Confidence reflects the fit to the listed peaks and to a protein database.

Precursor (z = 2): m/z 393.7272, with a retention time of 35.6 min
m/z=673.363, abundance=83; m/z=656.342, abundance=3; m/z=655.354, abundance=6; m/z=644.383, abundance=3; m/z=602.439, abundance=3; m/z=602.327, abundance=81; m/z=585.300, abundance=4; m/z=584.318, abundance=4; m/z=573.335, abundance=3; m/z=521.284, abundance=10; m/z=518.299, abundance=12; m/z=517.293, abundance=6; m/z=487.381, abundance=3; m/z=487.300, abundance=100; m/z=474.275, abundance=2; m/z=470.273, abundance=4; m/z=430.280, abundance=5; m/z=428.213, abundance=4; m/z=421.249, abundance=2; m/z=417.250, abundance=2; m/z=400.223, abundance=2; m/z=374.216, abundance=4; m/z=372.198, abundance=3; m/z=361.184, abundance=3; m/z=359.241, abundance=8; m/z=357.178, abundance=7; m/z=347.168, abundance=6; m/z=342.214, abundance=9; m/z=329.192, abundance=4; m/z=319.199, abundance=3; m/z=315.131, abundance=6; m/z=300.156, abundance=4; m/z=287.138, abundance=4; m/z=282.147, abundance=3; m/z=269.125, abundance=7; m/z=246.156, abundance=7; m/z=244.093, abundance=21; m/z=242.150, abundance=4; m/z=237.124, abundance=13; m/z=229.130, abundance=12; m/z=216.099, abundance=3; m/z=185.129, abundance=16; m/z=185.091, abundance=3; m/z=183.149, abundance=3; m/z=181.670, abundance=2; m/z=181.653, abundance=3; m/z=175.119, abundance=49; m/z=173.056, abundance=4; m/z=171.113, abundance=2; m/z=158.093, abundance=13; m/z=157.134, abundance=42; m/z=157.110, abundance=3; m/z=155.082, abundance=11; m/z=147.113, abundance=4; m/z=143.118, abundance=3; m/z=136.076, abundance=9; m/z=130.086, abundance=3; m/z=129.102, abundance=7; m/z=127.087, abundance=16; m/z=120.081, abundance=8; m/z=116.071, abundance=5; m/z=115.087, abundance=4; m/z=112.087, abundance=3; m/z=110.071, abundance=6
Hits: {"IADQLAR": "85%", "IADQIAR": "10%"}
Leucine and isoleucine cannot be told apart here.
Precursor error: +0.4 ppm
Explained intensity: 72%
Backbone bonds with an ion: 6 of 6
Observed mass: 785.440 Da
Residues whose order the peaks leave open: none
Peak labels, taking the likeliest candidate: 175.119 [y1 +R]; 246.156 [y2 +A]; 359.241 [y3 +L]; 487.300 [y4 +Q]; 602.327 [y5 +D]; 673.363 [y6 +A]; 185.129 [b2 +IA]; 300.156 [b3 +D]; 428.213 [b4 +Q]; 157.110 [y1-H2O]; 158.093 [y1-NH3]; 229.130 [y2-NH3]; 342.214 [y3-NH3]; 470.273 [y4-NH3]; 584.318 [y5-H2O]; 585.300 [y5-NH3]; 655.354 [y6-H2O]; 656.342 [y6-NH3]; 282.147 [b3-H2O]; 157.134 [a2]; 216.099 [int DQ-CO]; 242.150 [int QL]; 244.093 [int DQ]; 315.131 [int ADQ]; 357.178 [int DQL]; 112.087 [imm. R-NH3]

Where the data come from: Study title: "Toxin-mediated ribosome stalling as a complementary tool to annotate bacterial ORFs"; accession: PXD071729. The analysed material came from Mycobacterium tuberculosis H37Rv. Peptides were generated by digestion with trypsin. Data were collected on Orbitrap Eclipse.